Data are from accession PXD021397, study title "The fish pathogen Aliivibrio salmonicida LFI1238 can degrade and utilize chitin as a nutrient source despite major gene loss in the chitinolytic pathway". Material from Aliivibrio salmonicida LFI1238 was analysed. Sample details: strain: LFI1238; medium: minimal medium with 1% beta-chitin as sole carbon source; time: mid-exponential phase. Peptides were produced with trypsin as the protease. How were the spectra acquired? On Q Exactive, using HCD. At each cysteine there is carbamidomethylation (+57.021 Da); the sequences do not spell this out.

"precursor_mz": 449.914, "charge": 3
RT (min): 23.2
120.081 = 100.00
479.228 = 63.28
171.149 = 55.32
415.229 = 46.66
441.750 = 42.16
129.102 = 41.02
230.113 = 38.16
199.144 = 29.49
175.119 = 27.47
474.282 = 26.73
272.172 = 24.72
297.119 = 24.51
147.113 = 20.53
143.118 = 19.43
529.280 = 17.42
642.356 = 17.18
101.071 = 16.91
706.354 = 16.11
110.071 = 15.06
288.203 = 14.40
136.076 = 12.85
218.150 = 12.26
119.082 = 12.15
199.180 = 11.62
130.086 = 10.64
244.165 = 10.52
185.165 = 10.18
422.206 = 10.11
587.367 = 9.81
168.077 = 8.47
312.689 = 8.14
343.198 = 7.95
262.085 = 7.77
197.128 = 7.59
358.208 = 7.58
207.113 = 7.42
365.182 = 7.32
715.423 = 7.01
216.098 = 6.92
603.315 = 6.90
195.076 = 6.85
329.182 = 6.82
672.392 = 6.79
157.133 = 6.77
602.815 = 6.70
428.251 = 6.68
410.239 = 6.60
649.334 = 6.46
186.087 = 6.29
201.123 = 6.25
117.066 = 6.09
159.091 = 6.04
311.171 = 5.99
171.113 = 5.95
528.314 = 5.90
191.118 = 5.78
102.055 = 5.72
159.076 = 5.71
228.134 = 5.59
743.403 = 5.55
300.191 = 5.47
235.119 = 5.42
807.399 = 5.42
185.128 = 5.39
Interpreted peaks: [(147.113, "y1"), (218.150, "y2"), (365.182, "y3"), (422.206, "y4"), (479.228, "y5"), (649.334, "y7"), (706.354, "y8"), (807.399, "y9"), (199.144, "b2"), (300.191, "b3"), (428.251, "b4"), (129.102, "y1-H2O"), (130.086, "y1-NH3"), (201.123, "y2-NH3"), (358.208, "y4-CH4SO"), (415.229, "y5-CH4SO"), (528.314, "y6-CH4SO"), (642.356, "y8-CH4SO"), (743.403, "y9-CH4SO"), (410.239, "b4-H2O"), (171.149, "a2"), (216.098, "internal-TGG"), (228.134, "internal-GGL"), (262.085, "internal-GGM[Oxidation]"), (311.171, "internal-VTQ-H2O"), (329.182, "internal-VTQ"), (343.198, "internal-TQL"), (101.071, "imm Q")]
What it could be:
- VVTQLTGGLGGM[Oxidation]AK	99%
Modifications: oxidation on M12
Theoretical neutral mass: 1346.7228 Da
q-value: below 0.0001
From protein: Dihydrolipoyl dehydrogenase (lpdA, B6ELF5)
Protein positions: 93-106
Taxon: Aliivibrio salmonicida